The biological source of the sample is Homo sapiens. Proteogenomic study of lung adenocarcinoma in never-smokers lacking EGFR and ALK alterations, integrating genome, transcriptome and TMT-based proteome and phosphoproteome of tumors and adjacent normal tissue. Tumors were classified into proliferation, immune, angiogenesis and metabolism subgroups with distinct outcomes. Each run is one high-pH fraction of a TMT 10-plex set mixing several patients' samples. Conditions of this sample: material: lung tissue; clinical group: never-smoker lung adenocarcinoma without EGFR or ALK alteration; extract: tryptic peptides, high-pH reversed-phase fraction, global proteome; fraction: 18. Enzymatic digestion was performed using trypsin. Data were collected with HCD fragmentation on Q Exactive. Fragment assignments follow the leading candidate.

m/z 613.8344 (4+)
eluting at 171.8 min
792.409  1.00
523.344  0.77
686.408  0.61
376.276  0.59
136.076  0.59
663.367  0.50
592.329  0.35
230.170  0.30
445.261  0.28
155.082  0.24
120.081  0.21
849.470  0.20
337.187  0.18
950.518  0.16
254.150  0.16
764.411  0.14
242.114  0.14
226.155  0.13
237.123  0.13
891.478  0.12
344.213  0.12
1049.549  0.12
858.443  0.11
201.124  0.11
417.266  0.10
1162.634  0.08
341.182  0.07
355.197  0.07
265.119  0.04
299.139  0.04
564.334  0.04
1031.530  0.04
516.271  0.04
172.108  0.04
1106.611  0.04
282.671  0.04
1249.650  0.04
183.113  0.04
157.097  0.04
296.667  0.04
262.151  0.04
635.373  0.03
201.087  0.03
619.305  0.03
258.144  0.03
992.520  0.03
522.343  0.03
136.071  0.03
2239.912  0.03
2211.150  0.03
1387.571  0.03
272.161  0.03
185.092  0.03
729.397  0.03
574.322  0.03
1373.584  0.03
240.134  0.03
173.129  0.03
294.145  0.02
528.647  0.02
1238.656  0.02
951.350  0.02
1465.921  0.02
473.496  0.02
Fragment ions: 376.276 -> y1 +K(+229.16); 523.344 -> y2 +F; 686.408 -> y3 +Y; 849.470 -> y4 +Y; 950.518 -> y5 +T; 1106.611 -> y7 +GV; 344.213 -> b1 +(+229.16)-N; 445.261 -> b2 +T; 592.329 -> b3 +F; 663.367 -> b4 +A; 792.409 -> b5 +E; 891.478 -> b6 +V; 992.520 -> b7 +T; 1049.549 -> b8 +G; 1162.634 -> b9 +L; 574.322 -> b3-H2O; 1031.530 -> b8-H2O; 417.266 -> a2; 564.334 -> a3; 635.373 -> a4; 764.411 -> a5; 155.082 -> internal PG; 157.097 -> internal GV; 173.129 -> internal VT-CO; 183.113 -> internal VT-H2O; 185.092 -> internal SP; 201.087 -> internal AE; 201.124 -> internal VT; 237.123 -> internal TY-CO; 240.134 -> internal VTG-H2O; 242.114 -> internal SPG; 254.150 -> internal PGV; 258.144 -> internal VTG; 265.119 -> internal TY; 272.161 -> internal TGL; 341.182 -> internal SPGV; 355.197 -> internal GLSP; 120.081 -> imm F; 136.076 -> imm Y; 230.170 -> whole tag
Possible peptides:
1. (+229.16)-NTFAEVTGLSPGVTYYFK(+229.16)	0.99
Molecular formula: C110[13C]8H176N22[15N]2O32
Calculated monoisotopic mass: 2451.3092 Da
Cleavages seen: 15 of 17
Source protein: Fibronectin (FN1, P02751)
Residues: 959-976
Precursor neutral mass: 2451.308 Da
Stretches of unproven order: S10-P11, G12-V13